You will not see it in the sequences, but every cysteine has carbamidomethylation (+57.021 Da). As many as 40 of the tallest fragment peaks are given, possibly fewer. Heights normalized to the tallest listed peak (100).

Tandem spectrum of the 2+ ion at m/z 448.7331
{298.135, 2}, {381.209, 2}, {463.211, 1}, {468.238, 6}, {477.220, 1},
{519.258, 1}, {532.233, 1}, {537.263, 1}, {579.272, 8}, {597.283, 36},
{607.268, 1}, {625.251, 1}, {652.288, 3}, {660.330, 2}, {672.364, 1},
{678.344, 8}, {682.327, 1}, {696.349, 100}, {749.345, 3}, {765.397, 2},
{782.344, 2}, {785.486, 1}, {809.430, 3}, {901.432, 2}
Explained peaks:
- 381.209: y3
- 463.211: internal VESF
- 468.238: y4
- 579.272: y5-H2O
- 597.283: y5
- 678.344: y6-H2O
- 696.349: y6
- 809.430: y7
Sequences that fit:
#1 SLVESFSK (very high, 99%)
Modifications: none; Molecular formula: C40H65N9O14; Calculated mass: 895.4651 Da; Precursor mass error: -15.0 ppm; Cleavages seen: 5 of 7; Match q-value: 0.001; Measured neutral mass: 895.452 Da; Order taken from the database: F6-K8

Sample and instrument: Sample: Periconia digitata. Sample details: strain: Y3 (CNCM I-4278); material: mycelium. For digestion, trypsin was used. Analysis was carried out on timsTOF Pro.